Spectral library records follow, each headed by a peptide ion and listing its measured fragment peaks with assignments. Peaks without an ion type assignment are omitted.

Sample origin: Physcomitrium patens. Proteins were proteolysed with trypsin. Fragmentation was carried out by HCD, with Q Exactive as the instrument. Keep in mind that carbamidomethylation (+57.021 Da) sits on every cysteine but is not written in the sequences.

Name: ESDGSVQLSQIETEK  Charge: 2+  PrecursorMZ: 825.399
MZ 147.11 INT 22.0 "y1"; MZ 199.07 INT 27.3 "b2-18"; MZ 242.08 INT 19.7 "int(SDG-18)"; MZ 260.09 INT 23.5 "int(SDG)"; MZ 314.10 INT 17.7 "b3-18";
MZ 371.12 INT 32.2 "b4-18"; MZ 377.20 INT 39.4 "y3"; MZ 458.15 INT 35.8 "b5-18"; MZ 506.24 INT 36.1 "y4"; MZ 619.34 INT 19.6 "y5";
MZ 685.28 INT 21.8 "b7-18"; MZ 747.38 INT 22.6 "y6"; MZ 834.41 INT 76.7 "y7"; MZ 947.50 INT 99.0 "y8"; MZ 1058.54 INT 37.5 "y9-17";
MZ 1075.57 INT 100.0 "y9"; MZ 1174.64 INT 31.5 "y10"
How sure: 99%